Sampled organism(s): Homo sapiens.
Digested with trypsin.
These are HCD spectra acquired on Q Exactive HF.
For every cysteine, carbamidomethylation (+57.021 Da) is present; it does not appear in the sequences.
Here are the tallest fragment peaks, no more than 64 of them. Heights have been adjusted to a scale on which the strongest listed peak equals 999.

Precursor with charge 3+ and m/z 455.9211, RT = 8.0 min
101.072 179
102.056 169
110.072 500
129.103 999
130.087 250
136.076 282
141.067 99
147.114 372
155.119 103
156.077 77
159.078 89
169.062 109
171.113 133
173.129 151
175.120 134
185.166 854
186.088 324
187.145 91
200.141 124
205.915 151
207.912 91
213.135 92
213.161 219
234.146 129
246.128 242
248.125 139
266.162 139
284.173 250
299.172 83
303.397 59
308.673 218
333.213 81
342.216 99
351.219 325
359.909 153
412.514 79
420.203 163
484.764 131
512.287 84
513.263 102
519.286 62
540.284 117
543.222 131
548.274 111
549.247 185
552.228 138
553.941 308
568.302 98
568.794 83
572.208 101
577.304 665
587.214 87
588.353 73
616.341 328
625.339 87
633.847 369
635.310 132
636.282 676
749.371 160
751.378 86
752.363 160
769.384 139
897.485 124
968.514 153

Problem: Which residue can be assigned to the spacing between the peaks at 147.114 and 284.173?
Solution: Gap of 137.059 observed, consistent with residue mass 137.059 for histidine (H).

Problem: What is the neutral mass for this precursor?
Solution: Neutral mass: 1364.741 Da; formula: (m/z − 1.00728) × 3.

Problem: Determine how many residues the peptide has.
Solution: 12 residues.

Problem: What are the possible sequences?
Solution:
  VLGQAKQEVEHK, probability 99%

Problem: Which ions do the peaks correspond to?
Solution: 101.072 -> imm Q, 102.056 -> imm E, 110.072 -> imm H, 129.103 -> y(1)-H2O, 130.087 -> y(1)-NH3, 147.114 -> y(1), 185.166 -> a(2), 213.161 -> b(2), 266.162 -> y(2)-H2O, 284.173 -> y(2), 299.172 -> int. LGQ, 484.764 -> y(8)++, 512.287 -> y(4), 540.284 -> y(9)-NH3++, 568.302 -> y(10)-H2O++, 568.794 -> y(10)-NH3++, 577.304 -> y(10)++, 625.339 -> y(11)-NH3++, 633.847 -> y(11)++, 751.378 -> y(6)-H2O, 752.363 -> y(6)-NH3, 769.384 -> y(6), 897.485 -> y(7), 968.514 -> y(8)